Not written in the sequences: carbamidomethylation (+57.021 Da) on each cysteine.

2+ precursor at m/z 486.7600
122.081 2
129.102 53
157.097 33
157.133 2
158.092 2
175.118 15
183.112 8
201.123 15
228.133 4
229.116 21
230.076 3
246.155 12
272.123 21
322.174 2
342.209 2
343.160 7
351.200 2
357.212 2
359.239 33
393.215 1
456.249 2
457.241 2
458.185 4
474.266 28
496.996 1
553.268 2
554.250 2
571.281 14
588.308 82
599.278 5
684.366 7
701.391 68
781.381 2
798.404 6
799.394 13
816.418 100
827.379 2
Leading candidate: [Carbamyl]-LDLNDLAR 0.99
Monoisotopic mass: 971.5036 Da | Intensity explained: 94% | Cleavages seen: 7 of 7 | Protein: Secretagogin (SCGN, O76038) | Order not fixed by the main ion series: none
Fragment assignments: {"129.10": "a1+", "157.10": "b1+", "158.09": "y1-NH3+", "175.12": "y1+", "201.12": "int(DL-CO)", "228.13": "int(LN)", "229.12": "int(DL)", "230.08": "int(ND)", "246.16": "y2+", "272.12": "b2+", "342.21": "y3-NH3+", "343.16": "int(DLN)", "351.20": "y6++", "357.21": "a3+", "359.24": "y3+", "457.24": "y4-NH3+", "458.19": "int(DLND)", "474.27": "y4+", "571.28": "y5-NH3+", "588.31": "y5+", "684.37": "y6-NH3+", "701.39": "y6+", "799.39": "y7-NH3+", "816.42": "y7+"}

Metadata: Species of origin: Homo sapiens. The sample was digested using trypsin. The technique used to fragment the peptides was HCD.